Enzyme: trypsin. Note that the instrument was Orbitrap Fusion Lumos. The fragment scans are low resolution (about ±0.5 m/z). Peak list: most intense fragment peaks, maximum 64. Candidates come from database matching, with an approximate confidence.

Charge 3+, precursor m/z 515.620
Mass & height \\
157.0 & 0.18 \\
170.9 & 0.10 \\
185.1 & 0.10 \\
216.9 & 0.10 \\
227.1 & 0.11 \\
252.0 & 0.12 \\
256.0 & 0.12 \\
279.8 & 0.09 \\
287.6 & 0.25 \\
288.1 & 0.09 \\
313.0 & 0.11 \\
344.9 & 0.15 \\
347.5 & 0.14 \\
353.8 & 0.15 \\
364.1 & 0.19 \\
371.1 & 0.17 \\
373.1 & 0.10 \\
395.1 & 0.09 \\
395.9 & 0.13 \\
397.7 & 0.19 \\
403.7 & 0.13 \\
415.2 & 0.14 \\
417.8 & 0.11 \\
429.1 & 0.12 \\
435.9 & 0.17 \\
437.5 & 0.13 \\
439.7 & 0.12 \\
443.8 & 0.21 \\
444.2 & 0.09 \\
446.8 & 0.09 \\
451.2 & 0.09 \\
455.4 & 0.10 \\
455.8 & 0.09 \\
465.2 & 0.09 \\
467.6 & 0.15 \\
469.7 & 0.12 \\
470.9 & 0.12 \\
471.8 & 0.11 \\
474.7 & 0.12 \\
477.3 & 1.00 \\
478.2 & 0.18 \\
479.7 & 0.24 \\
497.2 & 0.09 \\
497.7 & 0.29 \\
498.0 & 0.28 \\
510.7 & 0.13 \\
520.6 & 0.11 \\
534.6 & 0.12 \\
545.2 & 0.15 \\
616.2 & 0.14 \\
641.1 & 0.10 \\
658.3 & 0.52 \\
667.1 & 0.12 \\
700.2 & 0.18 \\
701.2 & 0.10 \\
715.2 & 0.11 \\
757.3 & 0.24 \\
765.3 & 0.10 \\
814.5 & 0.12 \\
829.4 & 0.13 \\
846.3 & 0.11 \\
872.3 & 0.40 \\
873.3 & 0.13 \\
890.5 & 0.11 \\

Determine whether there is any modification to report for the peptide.
No.

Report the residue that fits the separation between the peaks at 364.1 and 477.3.
The gap is 113.2, which matches leucine or isoleucine (L/I), residue mass 113.1.

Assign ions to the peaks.
y3 (371.1), y6 (700.2), y7 (757.3), y8 (872.3), b3 (364.1), b4 (477.3), b5^2 (287.6), b4 isotope (478.2), y6 isotope (701.2), y8 isotope (873.3)

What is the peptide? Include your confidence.
HILLPVDGSELSHK
Assignment confidence: firm, 99%
Other contenders: none in contention

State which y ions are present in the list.
y3, y6, y7 and y8.

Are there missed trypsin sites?
It has none.

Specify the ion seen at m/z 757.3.
It is y7 at m/z 757.3: the last 7 residues (GSELSHK), charge 1+.

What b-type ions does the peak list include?
b3, b4 and b5.